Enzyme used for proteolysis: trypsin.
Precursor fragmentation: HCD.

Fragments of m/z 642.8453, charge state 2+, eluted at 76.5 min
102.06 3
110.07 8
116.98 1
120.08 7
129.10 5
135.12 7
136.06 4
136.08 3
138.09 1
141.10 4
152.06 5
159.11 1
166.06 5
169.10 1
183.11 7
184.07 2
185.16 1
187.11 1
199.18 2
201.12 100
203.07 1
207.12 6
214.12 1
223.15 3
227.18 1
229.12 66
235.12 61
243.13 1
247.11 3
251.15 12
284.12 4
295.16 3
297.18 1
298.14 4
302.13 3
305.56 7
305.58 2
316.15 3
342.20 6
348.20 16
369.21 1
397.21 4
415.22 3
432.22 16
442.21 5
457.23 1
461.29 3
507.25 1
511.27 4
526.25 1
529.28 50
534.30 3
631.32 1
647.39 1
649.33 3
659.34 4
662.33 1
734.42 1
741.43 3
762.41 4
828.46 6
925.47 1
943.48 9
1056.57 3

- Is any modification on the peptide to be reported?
  No.

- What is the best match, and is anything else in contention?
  {"DLLDSVLPHLY": "99%"}

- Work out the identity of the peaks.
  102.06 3 ?
110.07 8 imm(H)
116.98 1 ?
120.08 7 ?
129.10 5 ?
135.12 7 ?
136.06 4 ?
136.08 3 imm(Y)
138.09 1 ?
141.10 4 ?
152.06 5 ?
159.11 1 internal-SV-CO
166.06 5 ?
169.10 1 internal-SV-H2O
183.11 7 ?
184.07 2 ?
185.16 1 ?
187.11 1 internal-SV
199.18 2 internal-LL-CO
201.12 100 a2
203.07 1 internal-DS
207.12 6 internal-PH-CO
214.12 1 ?
223.15 3 internal-HL-CO
227.18 1 internal-LL
229.12 66 b2
235.12 61 internal-PH
243.13 1 ?
247.11 3 ?
251.15 12 internal-HL
284.12 4 internal-DSV-H2O
295.16 3 y2
297.18 1 ?
298.14 4 internal-LDS-H2O
302.13 3 internal-DSV
305.56 7 ?
305.58 2 ?
316.15 3 internal-LDS
342.20 6 b3
348.20 16 internal-LPH
369.21 1 ?
397.21 4 ?
415.22 3 internal-LDSV
432.22 16 y3
442.21 5 ?
457.23 1 b4
461.29 3 internal-LPHL
507.25 1 ?
511.27 4 y4-H2O
526.25 1 b5-H2O
529.28 50 y4
534.30 3 ?
631.32 1 ?
647.39 1 ?
649.33 3 ?
659.34 4 ?
662.33 1 ?
734.42 1 ?
741.43 3 y6
762.41 4 ?
828.46 6 y7
925.47 1 y8-H2O
943.48 9 y8
1056.57 3 y9

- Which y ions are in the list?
  y2, y3, y4, y6, y7, y8 and y9.

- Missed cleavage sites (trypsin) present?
  None present.